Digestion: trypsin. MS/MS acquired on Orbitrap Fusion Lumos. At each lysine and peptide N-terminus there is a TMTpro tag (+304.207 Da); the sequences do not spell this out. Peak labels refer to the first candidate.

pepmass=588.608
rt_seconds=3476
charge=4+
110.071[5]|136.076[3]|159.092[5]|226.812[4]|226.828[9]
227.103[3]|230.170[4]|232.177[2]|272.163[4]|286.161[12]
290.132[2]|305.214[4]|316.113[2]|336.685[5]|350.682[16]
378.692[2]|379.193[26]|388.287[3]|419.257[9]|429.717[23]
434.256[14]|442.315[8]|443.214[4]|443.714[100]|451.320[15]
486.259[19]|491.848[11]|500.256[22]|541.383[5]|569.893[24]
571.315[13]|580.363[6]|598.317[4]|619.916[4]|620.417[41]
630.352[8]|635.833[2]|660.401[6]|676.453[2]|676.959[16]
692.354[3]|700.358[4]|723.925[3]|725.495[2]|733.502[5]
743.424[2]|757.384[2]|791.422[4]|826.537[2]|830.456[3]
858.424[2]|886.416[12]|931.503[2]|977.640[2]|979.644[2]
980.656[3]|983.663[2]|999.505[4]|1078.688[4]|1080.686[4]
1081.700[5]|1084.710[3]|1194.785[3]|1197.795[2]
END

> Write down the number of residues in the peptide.
Its length is 13 residues.

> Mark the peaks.
451.320 y1 | 442.315 y2^2 | 491.848 y3^2 | 541.383 y4^2 | 569.893 y5^2 | 620.417 y6^2 | 676.959 y7^2 | 733.502 y8^2 | 826.537 y10^2 | 434.256 b1 | 571.315 b2 | 286.161 b2^2 | 700.358 b3 | 350.682 b3^2 | 757.384 b4 | 379.193 b4^2 | 886.416 b5 | 443.714 b5^2 | 999.505 b6 | 500.256 b6^2 | 635.833 b9^2 | 598.317 b8-H2O^2 | 858.424 a5 | 272.163 int(ITG) | 316.113 int(EGE) | 110.071 imm H | 305.214 whole tag

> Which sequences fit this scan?
EHEGEIITGVVKK - 99%

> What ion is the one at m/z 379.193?
For m/z 379.193, the assignment is b4^2: the first 4 residues (EHEG), charge 2+.

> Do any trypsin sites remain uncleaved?
The enzyme failed to cut after K12, giving a count of 1.

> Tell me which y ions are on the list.
y1, y2, y3, y4, y5, y6, y7, y8 and y10.